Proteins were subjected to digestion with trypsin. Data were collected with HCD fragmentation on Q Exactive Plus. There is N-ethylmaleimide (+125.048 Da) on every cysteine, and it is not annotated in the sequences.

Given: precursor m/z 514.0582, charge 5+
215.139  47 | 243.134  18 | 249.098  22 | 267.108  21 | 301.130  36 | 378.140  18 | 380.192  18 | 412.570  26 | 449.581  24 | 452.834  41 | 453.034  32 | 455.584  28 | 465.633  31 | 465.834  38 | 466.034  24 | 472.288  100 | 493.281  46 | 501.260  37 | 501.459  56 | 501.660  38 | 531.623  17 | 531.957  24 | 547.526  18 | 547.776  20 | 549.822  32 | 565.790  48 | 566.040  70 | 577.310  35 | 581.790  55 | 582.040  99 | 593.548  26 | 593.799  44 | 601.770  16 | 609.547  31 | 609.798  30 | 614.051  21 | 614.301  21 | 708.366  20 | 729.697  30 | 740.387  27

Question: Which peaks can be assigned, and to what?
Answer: {"472.288": "y4", "493.281": "y8²⁺", "549.822": "y9²⁺ +I", "412.570": "y10³⁺ +H", "455.584": "y11³⁺ +E", "740.387": "y12²⁺ +D", "531.623": "y13³⁺ +L", "577.310": "y14³⁺ +H", "729.697": "y17³⁺ +YFM(+15.99)", "465.633": "y18⁵⁺ +H", "243.134": "b2 +IE", "380.192": "b3 +H", "601.770": "b9²⁺", "215.139": "a2", "501.260": "parent-CH4SO⁵⁺", "465.834": "y18⁵⁺+i", "466.034": "y18⁵⁺+2i", "501.459": "parent-CH4SO⁵⁺+i", "501.660": "parent-CH4SO⁵⁺+2i", "531.957": "y13³⁺+i"}

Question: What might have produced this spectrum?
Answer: IEHYFM(+15.99)HLDEHINKRDPSLR
Estimated confidence: near certain